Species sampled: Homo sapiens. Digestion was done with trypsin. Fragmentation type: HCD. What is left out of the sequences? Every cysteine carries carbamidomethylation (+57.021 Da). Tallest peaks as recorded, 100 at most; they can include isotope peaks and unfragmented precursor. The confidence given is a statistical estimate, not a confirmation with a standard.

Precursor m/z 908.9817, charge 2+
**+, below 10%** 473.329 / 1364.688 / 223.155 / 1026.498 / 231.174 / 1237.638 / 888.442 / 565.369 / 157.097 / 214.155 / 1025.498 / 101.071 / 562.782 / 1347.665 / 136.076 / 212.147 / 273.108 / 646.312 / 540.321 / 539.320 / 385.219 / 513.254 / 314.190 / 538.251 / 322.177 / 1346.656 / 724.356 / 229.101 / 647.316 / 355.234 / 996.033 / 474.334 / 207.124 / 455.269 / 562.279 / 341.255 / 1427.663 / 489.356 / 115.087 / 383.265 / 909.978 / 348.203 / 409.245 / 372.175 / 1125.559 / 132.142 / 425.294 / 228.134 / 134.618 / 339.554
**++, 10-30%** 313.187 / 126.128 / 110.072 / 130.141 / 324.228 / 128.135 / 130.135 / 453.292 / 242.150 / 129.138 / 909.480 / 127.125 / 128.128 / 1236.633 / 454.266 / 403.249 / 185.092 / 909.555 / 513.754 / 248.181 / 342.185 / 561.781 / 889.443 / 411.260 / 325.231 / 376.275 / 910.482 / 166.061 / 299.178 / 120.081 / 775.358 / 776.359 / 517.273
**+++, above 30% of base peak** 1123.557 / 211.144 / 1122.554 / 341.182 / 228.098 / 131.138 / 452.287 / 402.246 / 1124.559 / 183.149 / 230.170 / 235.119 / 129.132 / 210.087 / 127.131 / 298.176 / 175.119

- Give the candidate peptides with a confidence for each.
  [Carbamyl]-SPLLQLPHIEEDNLR
How sure: 99%

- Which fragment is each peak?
  101.07: immonium Q; 110.07: immonium H; 175.12: y1; 210.09: b2-H2O; 228.10: b2; 229.10: b2 13C; 313.19: a3; 314.19: a3 13C; 324.23: int. PLL; 341.18: b3; 342.19: b3 13C; 348.20: int. LPH; 355.23: int. LLQ; 372.18: int. IEE; 385.22: y3-NH3; 402.25: y3; 403.25: y3 13C; 452.29: int. PLLQ; 453.29: int. PLLQ 13C; 454.27: b4; 455.27: b4 13C; 513.25: y8++; 517.27: y4; 561.78: y9++; 562.28: y9++ 13C; 562.78: y9++ 13C2; 565.37: int. PLLQL; 646.31: y5; 775.36: y6; 776.36: y6 13C; 888.44: y7; 1025.50: y8; 1026.50: y8 13C; 1122.55: y9

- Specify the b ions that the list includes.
  b2, b3 and b4.

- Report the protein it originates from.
  Translocation protein SEC63 homolog (SEC63, Q9UGP8), residues 382 to 396.